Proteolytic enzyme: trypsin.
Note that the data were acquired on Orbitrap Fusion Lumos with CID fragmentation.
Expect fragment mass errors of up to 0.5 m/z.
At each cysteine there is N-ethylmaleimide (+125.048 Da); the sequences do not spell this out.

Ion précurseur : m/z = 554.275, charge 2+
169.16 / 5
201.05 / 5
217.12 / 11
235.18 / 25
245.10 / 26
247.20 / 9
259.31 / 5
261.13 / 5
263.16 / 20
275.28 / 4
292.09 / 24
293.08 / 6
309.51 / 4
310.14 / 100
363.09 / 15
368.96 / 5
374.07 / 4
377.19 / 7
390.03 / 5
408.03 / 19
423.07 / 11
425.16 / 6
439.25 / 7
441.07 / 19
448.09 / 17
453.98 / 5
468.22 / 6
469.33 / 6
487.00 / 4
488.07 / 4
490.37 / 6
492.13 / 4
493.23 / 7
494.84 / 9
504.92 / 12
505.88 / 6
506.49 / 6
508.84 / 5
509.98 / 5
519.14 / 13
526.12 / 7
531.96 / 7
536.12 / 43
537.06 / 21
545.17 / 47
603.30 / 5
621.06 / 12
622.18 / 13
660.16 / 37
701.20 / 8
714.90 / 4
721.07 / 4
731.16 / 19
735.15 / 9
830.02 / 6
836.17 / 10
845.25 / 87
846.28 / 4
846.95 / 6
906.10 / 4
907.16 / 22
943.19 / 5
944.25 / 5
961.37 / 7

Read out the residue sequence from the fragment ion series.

The precursor's neutral mass is 1106.535 Da, given m/z 554.275 and charge 2+.

y series from the C-terminal end, starting value H2O + H+ (19.018):
y2 261.13: +242.11 = possibly E + L/I, or K/Q + N (order not shown)
y3 390.03: +128.90 = E
y5 603.30: +213.27 = possibly G + R, or N + V (order not shown)
y6 660.16: +56.86 = G
y7 731.16: +71.00 = A
y8 845.25: +114.09 = N
MH+ exceeds the last y ion by 262.29, corresponding to possibly D + F, or D + M(+15.99), or M + M, or V + Y (order not shown)

The b ladder begins at 1.007 (a proton) and is read from the N-terminus:
b2 263.16: +262.15 = possibly D + F, or D + M(+15.99), or M + M, or V + Y (order not shown)
b3 377.19: +114.03 = N
b4 448.09: +70.90 = A
b 961.37: +513.28 = residues not identified by this step
Last b -> MH+ - H2O (whole peptide): 128.16 = K/Q

Between the cleavages of b 961.37 and y 261.13, by the precursor mass: 113.95 = N

So far the sequence reads [262.15 Da]NAG[213.27 Da]EN(K/Q), with masses in place of the unread parts.

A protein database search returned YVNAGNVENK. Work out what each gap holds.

262.15: YV, 262.132 by calculation
213.27: NV, 213.111 by calculation
Total: 1106.536 Da calculated, 1106.535 Da from the precursor.

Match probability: 0.99
Peak annotations: b2-H2O+ (245.10), y2+ (261.13), b2+ (263.16), b3+ (377.19), y3+ (390.03), y8++ (423.07), b4+ (448.09), b5-H2O+ (487.00), b5-NH3+ (488.07), p-H2O++ (545.17), y5+ (603.30), y6+ (660.16), b7-NH3+ (701.20), y7+ (731.16), y8+ (845.25), y8+ M+1 (846.28), b9-H2O+ (943.19), b9+ (961.37)